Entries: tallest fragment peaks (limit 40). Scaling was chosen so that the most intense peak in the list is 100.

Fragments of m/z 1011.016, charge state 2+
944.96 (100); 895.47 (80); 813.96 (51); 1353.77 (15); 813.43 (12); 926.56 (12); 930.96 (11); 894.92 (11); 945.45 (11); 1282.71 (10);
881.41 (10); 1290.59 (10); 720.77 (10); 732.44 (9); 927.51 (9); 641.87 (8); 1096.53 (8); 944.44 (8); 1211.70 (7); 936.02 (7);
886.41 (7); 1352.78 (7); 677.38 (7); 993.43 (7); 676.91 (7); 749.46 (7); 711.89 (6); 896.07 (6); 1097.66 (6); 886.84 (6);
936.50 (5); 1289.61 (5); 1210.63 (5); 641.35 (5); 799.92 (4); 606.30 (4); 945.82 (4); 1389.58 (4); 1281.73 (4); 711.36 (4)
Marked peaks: 1289.61 y13, 732.44 b4, 926.56 b6 +GH, 1096.53 b8 +GL, 1210.63 b9 +N, 1281.73 b10 +A, 1352.78 b11 +A, 720.77 b12++ +S, 813.43 b14++ +GE, 894.92 b15++ +Y, 944.96 b16++ +V, 927.51 b6 M+1, 1097.66 b8 M+1
Candidate: [TMTpro]-NLTVGHGLNAASGEYVD - very strong
Theoretical neutral mass: 2020.0186 Da
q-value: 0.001
Residues whose order the peaks leave open: N1-V4, G5-H6, G7-L8, G13-E14

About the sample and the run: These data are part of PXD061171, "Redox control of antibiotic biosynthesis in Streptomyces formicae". Species sampled: Streptomyces formicae. The sample: material: whole-cell biomass; medium: SFM agar; time: 5 days growth. Protein digestion was performed with trypsin. MS instrument: Orbitrap Eclipse | fragmentation: CID. The fragment scans are low resolution (about ±0.5 m/z).